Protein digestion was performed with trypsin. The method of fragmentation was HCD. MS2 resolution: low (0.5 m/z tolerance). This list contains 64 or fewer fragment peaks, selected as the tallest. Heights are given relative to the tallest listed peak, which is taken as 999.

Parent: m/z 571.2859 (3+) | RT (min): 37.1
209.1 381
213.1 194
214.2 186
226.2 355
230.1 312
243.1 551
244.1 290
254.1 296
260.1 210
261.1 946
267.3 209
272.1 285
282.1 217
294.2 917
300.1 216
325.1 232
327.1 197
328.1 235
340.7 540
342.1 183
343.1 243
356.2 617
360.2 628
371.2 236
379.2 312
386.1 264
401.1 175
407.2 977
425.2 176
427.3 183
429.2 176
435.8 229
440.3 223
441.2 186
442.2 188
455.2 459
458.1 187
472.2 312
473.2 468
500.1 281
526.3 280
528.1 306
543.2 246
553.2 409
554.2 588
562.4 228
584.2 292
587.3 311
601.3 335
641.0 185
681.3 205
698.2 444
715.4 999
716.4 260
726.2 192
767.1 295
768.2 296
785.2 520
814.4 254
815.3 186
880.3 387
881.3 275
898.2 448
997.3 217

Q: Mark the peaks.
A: y2 +NK at 261.1 | y3 +V at 360.2 | y4 +L at 473.2 | y5 +Q at 601.3 | y6 +N at 715.4 | y7 +V at 814.4 | y11++ at 641.0 | b2 +ND at 230.1 | b6 at 698.2 | b7 +S at 785.2 | b8 +L at 898.2 | b9 +V at 997.3 | b13++ at 726.2 | y2-H2O at 243.1 | y3-NH3 or b3-H2O at 343.1 | y6 iso1 at 716.4

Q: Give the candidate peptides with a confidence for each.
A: NDMAHESLVNQLVNK
Match confidence: secure, 99%

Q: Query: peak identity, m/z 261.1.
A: Peak m/z 261.1 -> y2: the last 2 residues (NK), charge 1+.

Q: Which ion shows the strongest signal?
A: The ion y6 accounts for m/z 715.4: the last 6 residues (NQLVNK), charge 1+.